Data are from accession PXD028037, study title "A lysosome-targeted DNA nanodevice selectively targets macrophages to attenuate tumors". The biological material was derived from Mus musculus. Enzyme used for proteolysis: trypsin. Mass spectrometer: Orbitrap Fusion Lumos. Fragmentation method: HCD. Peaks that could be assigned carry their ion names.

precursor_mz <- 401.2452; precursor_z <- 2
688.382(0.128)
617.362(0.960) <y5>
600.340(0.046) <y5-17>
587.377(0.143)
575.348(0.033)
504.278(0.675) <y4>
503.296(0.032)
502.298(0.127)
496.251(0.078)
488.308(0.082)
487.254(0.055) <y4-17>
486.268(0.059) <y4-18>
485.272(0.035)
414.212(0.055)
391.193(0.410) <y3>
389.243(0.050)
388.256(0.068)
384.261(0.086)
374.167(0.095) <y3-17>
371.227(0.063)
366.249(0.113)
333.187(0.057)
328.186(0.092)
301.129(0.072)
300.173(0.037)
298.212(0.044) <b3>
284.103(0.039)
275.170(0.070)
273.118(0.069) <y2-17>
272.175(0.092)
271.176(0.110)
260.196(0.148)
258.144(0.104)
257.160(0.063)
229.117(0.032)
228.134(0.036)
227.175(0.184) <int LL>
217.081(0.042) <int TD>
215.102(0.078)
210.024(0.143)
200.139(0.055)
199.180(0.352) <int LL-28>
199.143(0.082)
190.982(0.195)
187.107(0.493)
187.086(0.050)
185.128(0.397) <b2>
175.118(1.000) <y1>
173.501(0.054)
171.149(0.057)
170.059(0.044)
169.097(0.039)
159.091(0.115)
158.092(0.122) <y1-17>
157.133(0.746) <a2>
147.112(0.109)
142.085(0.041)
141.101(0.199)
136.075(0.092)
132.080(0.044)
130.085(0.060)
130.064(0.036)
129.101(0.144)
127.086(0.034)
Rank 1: ALLLTDR [90%]
Modified residues: none | Theoretical neutral mass: 800.4756 Da | Precursor mass error: +0.3 ppm | Explained intensity: 56% | Cleavages seen: 4 of 6 | Measured neutral mass: 800.476 Da | Order not fixed by the main ion series: A1-L2, T5-D6